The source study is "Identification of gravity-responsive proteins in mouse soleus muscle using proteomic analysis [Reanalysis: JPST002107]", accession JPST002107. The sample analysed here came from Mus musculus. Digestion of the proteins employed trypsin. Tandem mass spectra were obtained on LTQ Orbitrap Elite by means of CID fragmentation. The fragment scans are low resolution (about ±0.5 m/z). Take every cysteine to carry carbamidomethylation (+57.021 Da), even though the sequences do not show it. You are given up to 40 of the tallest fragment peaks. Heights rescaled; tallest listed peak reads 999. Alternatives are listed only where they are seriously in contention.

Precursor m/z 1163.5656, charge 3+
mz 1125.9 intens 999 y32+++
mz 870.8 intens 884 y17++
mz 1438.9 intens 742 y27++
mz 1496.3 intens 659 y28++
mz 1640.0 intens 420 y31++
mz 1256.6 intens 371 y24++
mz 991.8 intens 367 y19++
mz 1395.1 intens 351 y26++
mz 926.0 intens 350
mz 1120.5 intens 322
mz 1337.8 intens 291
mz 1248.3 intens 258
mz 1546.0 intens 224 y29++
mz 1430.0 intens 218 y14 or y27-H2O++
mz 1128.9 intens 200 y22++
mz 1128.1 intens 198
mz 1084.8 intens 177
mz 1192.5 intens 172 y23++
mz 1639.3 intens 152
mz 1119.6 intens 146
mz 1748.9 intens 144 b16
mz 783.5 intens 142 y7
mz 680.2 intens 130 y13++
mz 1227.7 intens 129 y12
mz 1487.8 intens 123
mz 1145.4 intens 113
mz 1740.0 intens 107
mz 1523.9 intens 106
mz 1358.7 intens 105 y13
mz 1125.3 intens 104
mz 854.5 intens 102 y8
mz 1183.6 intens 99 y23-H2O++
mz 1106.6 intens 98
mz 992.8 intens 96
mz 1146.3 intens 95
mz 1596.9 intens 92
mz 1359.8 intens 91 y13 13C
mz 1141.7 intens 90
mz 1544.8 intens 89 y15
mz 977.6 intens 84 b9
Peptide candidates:
  IPSTVDSNYQQSSVNQPVN(deam)AMSSQAANARPTPK, probability 55%
  IPSTVDSNYQQ(deam)SSVNQPVNAMSSQAANARPTPK, probability 10%
  IPSTVDSNYQ(deam)QSSVNQPVNAMSSQAANARPTPK, probability 10%
  IPSTVDSNYQQSSVNQPVNAMSSQ(deam)AANARPTPK, probability 5%
Same sequence; the site is what is uncertain.
Observed mass: 3487.675 Da